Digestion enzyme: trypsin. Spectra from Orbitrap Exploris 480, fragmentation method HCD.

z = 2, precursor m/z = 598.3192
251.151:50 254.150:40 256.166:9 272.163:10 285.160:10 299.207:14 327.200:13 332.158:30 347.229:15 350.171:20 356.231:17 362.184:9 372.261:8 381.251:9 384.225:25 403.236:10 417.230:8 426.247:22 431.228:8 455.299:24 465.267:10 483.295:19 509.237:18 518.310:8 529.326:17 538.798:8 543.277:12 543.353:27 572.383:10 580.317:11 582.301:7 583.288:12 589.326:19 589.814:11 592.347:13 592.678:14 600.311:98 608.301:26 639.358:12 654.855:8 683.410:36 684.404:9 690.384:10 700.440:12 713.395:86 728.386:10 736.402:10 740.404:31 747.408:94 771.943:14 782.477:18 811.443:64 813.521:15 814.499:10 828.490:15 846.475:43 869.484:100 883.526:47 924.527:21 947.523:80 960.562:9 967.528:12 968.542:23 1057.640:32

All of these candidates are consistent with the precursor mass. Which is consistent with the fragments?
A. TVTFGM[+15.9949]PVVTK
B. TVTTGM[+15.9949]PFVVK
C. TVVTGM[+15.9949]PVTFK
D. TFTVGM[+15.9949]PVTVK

D fits best. Series b and y, matched ions: 4 for A, 1 for B, 0 for C and 7 for D.

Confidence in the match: highly likely, 90%
Annotation: 747.408 -> y7, 947.523 -> y9, 883.526 -> y9-CH4SO, 846.475 -> y8, 683.410 -> y7-CH4SO, 332.158 -> b3-H2O, 543.353 -> y5, 350.171 -> b3, 782.477 -> y8-CH4SO, 347.229 -> y3, 589.814 -> precursor-NH3(2+), 690.384 -> y6, 538.798 -> y10-H2O(2+), 431.228 -> b4-H2O
Probable second peptide in the scan: HLEEVKPFLQSIKPK/3 at m/z 598.35, with 251.151 -> b2, 372.261 -> y3, 509.237 -> b4, 608.301 -> b5, 700.440 -> y6, 736.402 -> b6, 813.521 -> y7, 1057.640 -> y9